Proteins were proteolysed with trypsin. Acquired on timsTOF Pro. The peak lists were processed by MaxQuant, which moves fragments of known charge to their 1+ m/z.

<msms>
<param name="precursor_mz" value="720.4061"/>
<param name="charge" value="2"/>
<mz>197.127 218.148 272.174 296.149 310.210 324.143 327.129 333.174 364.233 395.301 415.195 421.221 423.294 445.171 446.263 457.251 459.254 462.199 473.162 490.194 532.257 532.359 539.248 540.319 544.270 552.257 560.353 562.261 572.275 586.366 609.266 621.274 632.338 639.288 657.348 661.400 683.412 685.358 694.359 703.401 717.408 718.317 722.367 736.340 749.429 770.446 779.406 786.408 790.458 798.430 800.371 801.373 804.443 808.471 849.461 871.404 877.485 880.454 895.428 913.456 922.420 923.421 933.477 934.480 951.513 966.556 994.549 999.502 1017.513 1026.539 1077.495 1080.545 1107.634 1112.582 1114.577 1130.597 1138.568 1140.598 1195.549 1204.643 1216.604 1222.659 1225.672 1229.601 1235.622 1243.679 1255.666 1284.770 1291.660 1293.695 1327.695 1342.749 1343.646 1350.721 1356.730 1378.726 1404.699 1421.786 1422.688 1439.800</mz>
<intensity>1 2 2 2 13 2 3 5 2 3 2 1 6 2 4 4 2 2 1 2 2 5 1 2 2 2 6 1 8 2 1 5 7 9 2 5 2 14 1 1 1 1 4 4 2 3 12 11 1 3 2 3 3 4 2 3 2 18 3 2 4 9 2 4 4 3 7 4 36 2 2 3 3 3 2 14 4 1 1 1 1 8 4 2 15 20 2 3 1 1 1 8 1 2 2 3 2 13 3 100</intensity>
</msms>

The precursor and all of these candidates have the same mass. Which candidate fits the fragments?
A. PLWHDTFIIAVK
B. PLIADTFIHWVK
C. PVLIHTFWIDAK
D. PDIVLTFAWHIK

C

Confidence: firm, 99%
Assigned peaks: 197.127: b2; 218.148: y2; 310.210: b3; 333.174: y3; 364.233: int(LIH); 395.301: a4; 415.195: int(WID); 423.294: b4; 446.263: y4; 532.359: a5; 560.353: b5; 562.261: int(FWID); 632.338: y5; 661.400: b6; 779.406: y6; 790.458: b7-18; 808.471: b7; 880.454: y7; 966.556: a8; 994.549: b8; 999.502: y8-18; 1017.513: y8; 1107.634: b9; 1112.582: y9-18; 1130.597: y9; 1204.643: b10-18; 1222.659: b10; 1225.672: y10-18; 1243.679: y10; 1293.695: b11; 1342.749: y11; 1439.800: parent